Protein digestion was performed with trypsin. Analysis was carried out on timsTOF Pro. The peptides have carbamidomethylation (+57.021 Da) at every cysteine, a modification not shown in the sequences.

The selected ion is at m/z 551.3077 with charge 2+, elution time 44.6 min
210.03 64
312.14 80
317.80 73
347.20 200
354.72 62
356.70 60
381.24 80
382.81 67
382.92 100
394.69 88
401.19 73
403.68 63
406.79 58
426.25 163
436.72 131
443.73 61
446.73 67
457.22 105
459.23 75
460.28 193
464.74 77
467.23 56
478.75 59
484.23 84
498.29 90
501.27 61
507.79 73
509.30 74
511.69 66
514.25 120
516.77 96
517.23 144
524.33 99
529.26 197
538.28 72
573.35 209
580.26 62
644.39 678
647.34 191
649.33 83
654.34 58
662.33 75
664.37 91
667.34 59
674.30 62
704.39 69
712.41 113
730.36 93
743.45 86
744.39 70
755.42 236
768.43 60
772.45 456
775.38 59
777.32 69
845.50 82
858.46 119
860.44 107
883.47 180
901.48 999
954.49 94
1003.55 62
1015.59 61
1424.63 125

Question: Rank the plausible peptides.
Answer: SLEQAIIEAK, 99%

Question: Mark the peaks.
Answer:
mz,ion
347.20,y3
460.28,y4
501.27,a5
507.79,y9++
529.26,b5
573.35,y5
644.39,y6
755.42,b7
772.45,y7
883.47,y8-H2O
901.48,y8

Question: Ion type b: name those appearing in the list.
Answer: b5 and b7.